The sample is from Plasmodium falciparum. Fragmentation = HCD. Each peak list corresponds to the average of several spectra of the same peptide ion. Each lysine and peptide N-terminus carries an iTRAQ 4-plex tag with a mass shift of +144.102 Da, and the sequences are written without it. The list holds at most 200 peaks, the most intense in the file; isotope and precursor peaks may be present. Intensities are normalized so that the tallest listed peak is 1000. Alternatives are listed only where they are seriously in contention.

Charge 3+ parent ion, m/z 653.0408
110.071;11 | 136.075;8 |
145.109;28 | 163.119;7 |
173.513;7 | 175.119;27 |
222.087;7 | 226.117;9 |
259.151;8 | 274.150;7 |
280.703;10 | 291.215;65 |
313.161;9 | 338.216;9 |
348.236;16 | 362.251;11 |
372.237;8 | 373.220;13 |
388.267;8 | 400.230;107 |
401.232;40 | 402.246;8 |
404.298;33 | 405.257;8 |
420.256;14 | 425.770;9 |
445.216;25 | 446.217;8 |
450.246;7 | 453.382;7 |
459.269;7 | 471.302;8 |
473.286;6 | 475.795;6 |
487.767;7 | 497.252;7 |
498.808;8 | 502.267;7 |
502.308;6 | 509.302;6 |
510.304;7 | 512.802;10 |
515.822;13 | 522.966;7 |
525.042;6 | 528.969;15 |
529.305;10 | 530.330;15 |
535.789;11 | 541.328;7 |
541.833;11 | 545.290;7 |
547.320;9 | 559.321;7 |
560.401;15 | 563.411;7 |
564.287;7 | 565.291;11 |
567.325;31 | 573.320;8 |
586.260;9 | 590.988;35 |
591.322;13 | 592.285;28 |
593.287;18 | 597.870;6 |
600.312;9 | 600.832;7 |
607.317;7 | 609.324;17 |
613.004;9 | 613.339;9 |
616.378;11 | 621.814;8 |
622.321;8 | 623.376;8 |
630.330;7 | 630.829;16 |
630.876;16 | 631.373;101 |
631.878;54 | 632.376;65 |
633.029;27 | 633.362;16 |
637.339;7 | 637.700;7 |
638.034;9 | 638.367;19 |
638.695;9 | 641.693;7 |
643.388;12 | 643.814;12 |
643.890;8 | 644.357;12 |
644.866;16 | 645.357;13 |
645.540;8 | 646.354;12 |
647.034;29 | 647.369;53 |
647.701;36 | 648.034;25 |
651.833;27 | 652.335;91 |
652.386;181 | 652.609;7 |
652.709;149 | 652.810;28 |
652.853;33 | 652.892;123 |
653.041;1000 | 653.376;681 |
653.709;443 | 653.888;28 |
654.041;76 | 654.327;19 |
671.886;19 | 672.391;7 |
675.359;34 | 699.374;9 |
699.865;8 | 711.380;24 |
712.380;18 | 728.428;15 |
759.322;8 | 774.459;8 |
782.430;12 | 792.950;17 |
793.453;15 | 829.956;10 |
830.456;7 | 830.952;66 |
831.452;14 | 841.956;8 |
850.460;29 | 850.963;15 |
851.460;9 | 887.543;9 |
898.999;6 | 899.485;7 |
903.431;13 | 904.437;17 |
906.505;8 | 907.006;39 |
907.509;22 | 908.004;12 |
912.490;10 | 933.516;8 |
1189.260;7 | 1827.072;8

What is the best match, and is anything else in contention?
  IDEIKHEEDRIK, probability 99%

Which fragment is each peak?
110.071 imm(H); 145.109 tag ion; 280.703 y(3)++; 291.215 y(1)+; 338.216 y(4)++; 373.220 b(2)+; 404.298 y(2)+; 502.267 b(3)+; 512.802 b(6)++; 528.969 y(10)+++; 529.305 y(10)+++ isotope; 535.789 y(7)++; 560.401 y(3)+; 647.034 precursor-H2O+++; 647.369 precursor-NH3+++; 647.701 precursor-NH3+++ isotope; 648.034 precursor-NH3+++ 2nd isotope; 652.386 internal EIKH; 653.041 precursor+++; 653.376 precursor+++ isotope; 653.709 precursor+++ 2nd isotope; 654.041 precursor+++ 3rd isotope; 671.886 y(8)++; 672.391 y(8)++ isotope; 728.428 y(9)++; 792.950 y(10)++; 793.453 y(10)++ isotope; 841.956 y(11)-NH3++; 850.460 y(11)++; 850.963 y(11)++ isotope; 851.460 y(11)++ 2nd isotope; 887.543 b(5)+; 933.516 y(6)+